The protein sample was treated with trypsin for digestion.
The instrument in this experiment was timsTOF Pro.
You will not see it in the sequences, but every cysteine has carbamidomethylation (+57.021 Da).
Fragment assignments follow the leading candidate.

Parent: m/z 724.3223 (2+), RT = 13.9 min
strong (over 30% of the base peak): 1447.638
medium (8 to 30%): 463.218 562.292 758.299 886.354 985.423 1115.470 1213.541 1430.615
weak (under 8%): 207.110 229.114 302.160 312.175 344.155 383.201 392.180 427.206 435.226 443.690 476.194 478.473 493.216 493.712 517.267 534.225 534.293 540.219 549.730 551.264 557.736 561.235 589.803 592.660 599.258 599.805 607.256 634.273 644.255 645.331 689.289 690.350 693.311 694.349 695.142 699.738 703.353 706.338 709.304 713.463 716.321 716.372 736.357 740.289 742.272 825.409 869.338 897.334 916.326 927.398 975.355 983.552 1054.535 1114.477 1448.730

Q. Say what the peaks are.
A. [(207.110, "a2"), (312.175, "y2"), (392.180, "internal-YVE"), (427.206, "y3"), (435.226, "a4"), (443.690, "y7²⁺"), (463.218, "b4"), (493.216, "y8²⁺"), (534.293, "a5"), (557.736, "y9²⁺"), (562.292, "b5"), (644.255, "y5"), (690.350, "b6"), (740.289, "y6-H2O"), (758.299, "y6"), (869.338, "y7-NH3"), (886.354, "y7"), (985.423, "y8"), (1114.477, "y9"), (1213.541, "y10"), (1447.638, "precursor")]

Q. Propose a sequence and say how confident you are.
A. AYVEVQNGCDHR - 99%

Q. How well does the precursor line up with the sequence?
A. The theoretical value, m/z 724.3228, yields a relative error of -0.7 ppm.

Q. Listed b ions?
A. b4, b5 and b6.

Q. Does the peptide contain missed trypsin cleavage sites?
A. No missed sites.